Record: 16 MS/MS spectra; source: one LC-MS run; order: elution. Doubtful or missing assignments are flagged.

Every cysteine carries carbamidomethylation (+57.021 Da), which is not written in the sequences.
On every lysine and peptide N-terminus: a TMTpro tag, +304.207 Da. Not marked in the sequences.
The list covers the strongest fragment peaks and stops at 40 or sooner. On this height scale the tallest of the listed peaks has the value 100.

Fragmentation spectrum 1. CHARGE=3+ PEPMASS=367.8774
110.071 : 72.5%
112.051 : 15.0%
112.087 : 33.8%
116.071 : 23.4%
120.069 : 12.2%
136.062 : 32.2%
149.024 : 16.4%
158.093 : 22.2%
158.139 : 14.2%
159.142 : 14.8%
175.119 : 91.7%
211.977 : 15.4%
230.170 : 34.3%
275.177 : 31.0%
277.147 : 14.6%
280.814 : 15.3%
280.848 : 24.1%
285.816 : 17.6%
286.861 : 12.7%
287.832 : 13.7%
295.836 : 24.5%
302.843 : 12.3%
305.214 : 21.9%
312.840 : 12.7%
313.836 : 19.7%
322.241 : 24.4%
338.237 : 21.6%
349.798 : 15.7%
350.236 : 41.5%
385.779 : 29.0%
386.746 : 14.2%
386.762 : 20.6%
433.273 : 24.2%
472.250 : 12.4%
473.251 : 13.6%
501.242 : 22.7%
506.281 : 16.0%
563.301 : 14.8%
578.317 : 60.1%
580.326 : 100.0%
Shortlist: no confident match

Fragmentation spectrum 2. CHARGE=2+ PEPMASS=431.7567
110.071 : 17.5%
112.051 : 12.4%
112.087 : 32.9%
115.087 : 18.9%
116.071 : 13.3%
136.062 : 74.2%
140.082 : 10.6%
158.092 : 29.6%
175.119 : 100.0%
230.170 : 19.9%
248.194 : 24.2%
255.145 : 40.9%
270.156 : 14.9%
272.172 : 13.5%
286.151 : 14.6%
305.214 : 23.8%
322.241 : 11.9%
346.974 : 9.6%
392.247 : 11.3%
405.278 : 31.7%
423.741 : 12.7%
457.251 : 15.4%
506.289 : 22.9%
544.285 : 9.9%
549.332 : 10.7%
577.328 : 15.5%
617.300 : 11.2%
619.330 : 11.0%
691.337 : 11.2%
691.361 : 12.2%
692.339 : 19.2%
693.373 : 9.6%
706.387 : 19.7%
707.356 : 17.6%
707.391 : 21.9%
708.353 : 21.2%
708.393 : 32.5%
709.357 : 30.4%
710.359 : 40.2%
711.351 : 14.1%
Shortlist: unidentified

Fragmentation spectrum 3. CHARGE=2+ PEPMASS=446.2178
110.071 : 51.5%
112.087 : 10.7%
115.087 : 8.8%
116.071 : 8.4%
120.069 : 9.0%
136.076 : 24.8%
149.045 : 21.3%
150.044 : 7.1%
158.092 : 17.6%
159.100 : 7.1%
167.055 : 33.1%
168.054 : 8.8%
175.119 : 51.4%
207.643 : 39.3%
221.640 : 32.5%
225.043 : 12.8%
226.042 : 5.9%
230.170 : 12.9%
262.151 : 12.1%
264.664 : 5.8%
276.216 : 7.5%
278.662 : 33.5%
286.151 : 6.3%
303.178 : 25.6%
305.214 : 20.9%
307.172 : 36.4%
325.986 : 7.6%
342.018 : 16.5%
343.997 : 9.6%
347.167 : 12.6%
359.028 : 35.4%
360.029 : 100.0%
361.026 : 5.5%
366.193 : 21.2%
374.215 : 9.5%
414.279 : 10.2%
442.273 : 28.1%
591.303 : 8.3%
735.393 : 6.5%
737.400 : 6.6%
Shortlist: no confident match

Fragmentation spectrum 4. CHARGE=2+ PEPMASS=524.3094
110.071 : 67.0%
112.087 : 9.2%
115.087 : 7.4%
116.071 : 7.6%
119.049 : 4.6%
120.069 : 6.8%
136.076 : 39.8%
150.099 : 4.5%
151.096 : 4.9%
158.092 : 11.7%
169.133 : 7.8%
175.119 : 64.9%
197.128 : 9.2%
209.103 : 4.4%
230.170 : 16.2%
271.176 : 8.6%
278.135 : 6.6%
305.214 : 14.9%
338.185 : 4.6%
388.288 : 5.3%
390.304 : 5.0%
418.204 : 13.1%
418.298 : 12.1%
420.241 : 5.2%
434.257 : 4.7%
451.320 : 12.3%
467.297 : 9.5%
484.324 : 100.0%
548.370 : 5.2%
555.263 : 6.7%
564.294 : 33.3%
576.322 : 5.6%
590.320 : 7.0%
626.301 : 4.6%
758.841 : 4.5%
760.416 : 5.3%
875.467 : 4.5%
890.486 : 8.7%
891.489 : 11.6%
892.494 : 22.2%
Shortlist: not identified

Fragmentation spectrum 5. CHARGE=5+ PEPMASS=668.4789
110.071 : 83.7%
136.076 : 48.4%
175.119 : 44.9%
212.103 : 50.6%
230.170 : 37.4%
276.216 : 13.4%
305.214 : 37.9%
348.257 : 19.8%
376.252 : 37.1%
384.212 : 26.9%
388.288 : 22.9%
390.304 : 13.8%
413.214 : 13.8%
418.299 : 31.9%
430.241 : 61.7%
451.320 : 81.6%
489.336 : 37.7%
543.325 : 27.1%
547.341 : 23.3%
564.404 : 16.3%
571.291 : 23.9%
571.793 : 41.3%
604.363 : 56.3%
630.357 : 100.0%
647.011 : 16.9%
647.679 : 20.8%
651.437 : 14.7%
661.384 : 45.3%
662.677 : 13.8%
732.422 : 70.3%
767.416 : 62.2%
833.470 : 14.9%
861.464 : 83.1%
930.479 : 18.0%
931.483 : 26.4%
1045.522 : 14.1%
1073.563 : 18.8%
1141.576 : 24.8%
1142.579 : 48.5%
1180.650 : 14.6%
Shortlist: not identified

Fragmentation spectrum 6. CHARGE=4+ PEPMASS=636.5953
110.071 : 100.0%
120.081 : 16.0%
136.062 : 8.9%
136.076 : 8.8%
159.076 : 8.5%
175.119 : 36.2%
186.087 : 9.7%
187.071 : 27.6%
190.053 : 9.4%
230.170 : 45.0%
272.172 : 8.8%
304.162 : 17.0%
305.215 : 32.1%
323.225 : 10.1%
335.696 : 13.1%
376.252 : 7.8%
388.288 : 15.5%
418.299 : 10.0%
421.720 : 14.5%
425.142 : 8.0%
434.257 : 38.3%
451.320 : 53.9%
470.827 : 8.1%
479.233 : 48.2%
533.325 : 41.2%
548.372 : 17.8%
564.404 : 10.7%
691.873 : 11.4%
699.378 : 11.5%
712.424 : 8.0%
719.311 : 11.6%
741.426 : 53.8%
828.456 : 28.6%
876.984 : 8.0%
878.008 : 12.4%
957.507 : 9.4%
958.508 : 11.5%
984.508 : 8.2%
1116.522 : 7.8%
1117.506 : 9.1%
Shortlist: no confident match

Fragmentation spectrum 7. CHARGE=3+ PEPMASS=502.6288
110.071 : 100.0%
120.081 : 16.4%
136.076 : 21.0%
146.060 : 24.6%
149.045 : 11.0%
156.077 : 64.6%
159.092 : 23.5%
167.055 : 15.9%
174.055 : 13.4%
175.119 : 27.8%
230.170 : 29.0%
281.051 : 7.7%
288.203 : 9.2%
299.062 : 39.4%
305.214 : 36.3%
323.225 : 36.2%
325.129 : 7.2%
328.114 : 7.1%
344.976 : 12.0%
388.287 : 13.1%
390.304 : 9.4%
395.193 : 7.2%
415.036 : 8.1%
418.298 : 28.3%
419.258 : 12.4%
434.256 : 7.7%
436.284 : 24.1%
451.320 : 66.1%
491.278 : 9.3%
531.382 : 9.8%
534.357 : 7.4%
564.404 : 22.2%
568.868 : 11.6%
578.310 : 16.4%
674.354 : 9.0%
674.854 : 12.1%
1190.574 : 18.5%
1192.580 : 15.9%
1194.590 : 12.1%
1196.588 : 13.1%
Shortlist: unassigned

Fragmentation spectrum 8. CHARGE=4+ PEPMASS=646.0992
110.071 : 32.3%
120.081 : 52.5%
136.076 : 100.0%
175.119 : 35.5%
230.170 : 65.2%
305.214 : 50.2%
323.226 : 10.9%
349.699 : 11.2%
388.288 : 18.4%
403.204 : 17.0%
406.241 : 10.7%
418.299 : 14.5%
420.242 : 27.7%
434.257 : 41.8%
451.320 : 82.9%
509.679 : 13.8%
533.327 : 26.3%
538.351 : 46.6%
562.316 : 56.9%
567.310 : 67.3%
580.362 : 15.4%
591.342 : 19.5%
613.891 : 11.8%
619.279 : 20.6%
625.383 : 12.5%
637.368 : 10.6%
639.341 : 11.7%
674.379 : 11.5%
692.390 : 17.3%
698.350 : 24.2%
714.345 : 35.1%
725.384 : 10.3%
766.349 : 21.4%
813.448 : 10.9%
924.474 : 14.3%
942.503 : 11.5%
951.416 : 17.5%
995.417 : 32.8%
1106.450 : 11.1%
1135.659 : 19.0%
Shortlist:
* EQPPGYAIDTVQVNGQEK (highly likely)
Fragment assignments: 136.076 (Imm-Y), 451.320 (y1), 562.316 (b2), 305.214 (tag ion), 434.257 (b1), 580.362 (y2), 813.448 (b5)

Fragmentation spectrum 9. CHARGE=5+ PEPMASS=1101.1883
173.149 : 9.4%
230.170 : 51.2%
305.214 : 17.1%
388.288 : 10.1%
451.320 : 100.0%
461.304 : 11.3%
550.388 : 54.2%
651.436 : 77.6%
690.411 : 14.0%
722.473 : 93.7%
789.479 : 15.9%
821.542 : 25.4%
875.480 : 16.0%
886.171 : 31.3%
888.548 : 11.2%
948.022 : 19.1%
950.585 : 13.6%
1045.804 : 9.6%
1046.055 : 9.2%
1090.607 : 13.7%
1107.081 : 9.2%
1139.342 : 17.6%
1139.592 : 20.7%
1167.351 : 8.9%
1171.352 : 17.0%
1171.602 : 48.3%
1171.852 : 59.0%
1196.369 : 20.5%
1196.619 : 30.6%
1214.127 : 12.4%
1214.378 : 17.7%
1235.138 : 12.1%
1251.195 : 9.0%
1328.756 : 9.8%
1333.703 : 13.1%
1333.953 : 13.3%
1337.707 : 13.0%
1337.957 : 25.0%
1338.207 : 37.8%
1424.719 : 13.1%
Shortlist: unassigned

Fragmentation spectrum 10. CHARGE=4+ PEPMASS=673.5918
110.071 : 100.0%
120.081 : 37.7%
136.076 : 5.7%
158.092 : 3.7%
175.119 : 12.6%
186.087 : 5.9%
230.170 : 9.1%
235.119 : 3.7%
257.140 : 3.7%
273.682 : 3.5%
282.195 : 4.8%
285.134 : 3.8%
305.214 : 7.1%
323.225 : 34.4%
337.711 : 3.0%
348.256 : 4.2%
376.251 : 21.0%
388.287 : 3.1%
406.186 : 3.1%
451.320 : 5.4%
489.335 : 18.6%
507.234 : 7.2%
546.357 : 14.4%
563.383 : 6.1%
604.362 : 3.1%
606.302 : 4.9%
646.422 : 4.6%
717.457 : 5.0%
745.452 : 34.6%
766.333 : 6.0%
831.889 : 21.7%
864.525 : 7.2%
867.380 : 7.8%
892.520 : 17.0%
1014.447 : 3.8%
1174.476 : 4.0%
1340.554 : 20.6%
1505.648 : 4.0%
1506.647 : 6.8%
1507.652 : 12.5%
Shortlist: none found

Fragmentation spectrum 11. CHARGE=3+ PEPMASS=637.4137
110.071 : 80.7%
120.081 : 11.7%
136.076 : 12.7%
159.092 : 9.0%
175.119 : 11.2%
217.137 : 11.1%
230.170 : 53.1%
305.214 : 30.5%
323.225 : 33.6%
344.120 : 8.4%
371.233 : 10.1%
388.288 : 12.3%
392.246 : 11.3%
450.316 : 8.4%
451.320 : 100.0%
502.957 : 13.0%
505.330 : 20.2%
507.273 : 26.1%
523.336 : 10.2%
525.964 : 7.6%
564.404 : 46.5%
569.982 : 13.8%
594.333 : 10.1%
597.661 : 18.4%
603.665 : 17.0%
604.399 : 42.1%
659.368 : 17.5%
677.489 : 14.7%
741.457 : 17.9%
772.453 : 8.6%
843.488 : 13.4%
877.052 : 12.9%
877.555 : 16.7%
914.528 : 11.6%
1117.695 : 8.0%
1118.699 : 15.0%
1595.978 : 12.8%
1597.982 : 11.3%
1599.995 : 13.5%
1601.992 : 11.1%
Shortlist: unknown

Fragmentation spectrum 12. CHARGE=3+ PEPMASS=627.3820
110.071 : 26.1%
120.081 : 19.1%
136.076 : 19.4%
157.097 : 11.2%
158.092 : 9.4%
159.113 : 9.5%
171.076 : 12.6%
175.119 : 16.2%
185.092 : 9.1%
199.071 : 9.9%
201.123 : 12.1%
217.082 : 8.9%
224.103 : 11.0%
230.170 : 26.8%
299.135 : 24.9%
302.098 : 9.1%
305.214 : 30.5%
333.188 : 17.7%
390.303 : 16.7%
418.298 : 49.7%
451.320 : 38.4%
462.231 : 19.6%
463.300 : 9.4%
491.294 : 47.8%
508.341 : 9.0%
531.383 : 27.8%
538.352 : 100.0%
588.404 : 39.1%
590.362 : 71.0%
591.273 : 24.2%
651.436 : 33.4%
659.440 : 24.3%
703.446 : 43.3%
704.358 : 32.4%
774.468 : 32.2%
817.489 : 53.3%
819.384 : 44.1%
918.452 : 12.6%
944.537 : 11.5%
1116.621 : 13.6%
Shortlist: unassigned
Several fragments fit a peptide of similar m/z: ILGADTSVDLEETGR [z=3] - 175.119 (y1), 333.188 (y3), 462.231 (y4), 531.383 (b2), 588.404 (b3), 591.273 (y5), 659.440 (b4), 704.358 (y6), 774.468 (b5), 819.384 (y7), 918.452 (y8)

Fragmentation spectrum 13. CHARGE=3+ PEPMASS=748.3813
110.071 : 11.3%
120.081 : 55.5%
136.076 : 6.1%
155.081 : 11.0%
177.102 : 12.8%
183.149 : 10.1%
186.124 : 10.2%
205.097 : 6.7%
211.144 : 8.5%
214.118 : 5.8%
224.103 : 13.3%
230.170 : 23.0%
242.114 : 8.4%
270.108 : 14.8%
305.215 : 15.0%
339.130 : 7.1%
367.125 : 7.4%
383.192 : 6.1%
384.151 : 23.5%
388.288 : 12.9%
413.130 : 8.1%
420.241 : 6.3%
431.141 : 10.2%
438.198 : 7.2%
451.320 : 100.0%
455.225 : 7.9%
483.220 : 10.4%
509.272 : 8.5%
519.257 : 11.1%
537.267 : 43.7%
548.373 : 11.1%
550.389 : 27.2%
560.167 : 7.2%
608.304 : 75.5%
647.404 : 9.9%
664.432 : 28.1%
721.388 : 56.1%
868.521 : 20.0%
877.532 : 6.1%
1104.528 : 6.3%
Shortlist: no peptide assigned

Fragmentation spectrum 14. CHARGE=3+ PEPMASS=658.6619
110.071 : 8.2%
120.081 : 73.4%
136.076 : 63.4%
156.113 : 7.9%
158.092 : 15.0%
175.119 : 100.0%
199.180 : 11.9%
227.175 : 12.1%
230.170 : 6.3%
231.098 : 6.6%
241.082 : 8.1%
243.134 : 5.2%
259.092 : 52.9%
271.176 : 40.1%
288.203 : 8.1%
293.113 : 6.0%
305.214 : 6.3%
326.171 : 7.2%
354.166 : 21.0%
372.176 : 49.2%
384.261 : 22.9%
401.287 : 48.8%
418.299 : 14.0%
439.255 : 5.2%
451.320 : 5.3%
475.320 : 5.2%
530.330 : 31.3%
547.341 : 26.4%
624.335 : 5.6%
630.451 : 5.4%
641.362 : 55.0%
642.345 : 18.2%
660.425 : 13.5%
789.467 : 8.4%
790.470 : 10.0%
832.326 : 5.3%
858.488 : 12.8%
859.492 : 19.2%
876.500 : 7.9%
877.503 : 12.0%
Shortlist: no peptide assigned

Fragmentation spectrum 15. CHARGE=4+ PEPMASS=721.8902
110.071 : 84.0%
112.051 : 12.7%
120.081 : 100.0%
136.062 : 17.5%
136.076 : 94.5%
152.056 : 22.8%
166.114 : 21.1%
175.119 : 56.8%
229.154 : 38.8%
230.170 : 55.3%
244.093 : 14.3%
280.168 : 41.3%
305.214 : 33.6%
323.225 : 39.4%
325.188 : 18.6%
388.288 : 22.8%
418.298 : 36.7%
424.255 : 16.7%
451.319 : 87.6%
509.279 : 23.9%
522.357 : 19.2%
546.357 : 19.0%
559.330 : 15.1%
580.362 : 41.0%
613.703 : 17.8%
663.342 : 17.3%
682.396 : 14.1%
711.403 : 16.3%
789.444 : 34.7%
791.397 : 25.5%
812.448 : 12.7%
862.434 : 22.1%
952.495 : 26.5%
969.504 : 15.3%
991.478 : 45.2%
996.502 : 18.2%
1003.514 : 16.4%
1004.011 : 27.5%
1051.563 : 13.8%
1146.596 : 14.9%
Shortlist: no peptide assigned

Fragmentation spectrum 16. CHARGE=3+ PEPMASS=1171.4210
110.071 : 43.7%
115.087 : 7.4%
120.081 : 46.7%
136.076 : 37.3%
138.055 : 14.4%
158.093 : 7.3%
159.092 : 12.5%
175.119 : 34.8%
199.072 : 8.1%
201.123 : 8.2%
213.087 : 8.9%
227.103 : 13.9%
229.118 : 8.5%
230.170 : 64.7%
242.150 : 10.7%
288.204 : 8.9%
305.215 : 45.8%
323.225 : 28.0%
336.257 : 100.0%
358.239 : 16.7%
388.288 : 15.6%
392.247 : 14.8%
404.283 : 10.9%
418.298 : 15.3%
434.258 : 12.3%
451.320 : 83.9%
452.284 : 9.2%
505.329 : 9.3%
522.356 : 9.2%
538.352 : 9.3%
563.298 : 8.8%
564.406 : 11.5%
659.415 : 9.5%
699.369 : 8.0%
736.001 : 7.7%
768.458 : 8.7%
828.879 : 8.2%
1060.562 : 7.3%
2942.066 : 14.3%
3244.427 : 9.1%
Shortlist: unassigned

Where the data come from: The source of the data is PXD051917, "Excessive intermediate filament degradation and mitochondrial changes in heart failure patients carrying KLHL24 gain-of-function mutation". Species: Homo sapiens. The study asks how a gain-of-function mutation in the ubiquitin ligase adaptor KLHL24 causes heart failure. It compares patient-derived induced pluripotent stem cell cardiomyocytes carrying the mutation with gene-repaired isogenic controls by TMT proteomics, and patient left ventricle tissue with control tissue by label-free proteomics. Proteins were proteolysed with trypsin. Setup: Orbitrap Exploris 480, HCD.